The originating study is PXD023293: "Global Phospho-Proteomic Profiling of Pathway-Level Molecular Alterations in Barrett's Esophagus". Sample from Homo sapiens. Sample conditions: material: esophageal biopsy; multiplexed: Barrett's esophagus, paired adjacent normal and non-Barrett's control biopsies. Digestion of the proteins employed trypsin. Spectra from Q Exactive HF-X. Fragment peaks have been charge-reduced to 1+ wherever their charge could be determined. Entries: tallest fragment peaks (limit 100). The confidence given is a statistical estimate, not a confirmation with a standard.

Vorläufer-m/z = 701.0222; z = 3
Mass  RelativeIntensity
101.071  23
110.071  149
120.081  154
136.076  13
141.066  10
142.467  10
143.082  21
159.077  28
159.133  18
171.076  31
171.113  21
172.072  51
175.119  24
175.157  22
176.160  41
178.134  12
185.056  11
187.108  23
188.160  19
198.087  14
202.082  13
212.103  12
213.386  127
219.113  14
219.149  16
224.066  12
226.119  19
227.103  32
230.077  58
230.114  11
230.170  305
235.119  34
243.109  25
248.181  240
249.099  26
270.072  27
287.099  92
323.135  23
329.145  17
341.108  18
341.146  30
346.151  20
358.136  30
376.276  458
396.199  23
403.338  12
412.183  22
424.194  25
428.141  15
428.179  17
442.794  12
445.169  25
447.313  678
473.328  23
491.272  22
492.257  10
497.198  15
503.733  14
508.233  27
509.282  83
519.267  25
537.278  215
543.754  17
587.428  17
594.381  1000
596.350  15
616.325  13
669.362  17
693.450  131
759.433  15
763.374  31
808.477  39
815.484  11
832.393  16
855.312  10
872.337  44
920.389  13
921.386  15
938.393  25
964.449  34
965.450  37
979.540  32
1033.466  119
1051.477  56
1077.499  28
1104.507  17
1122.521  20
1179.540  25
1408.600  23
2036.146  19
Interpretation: LGTQHPESNSAGNDVFAK[+229.1629]
Probability correct: 99%
PTMs: a TMT 6/10/11-plex tag on K18; Formula: C87[13C]4H142N25[15N]O31; Calculated monoisotopic mass: 2100.0439 Da; Error: +0.4 ppm; Matched intensity: 76%; Bond coverage: 12 of 17; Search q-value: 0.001; Species: Homo sapiens; Precursor neutral mass: 2100.045 Da; Order not shown by the fragments: L1-G2, T3-H5, P6-E7, S8-N9
Fragment assignments: 594.381 y3 | 447.313 y2 | 376.276 y1 | 230.170 cleaved tag | 537.278 b5 | 120.081 imm F | 110.071 imm H | 693.450 y4 | 1033.466 b10-H2O | 287.099 int GND | 509.282 a5 | 230.077 int ND | 1051.477 b10 | 172.072 int GN | 808.477 y5 | 965.450 b9 iso1 | 964.449 b9 | 235.119 int HP | 227.103 int PE | 979.540 y7 | 763.374 b7 | 358.136 int AGND | 159.077 int GT | 243.109 int AGN | 1179.540 b12 | 519.267 b5-H2O | 424.194 int GTQH | 1408.600 b14 | 101.071 imm Q | 171.113 b2 | 1122.521 b11 | 1104.507 b11-H2O | 428.179 int PESN | 329.145 int NDV | 832.393 b8-H2O | 219.113 int FA | 616.325 b6-H2O | 202.082 int SN | 212.103 int TQ-H2O | 230.114 int TQ | 141.066 int GT-H2O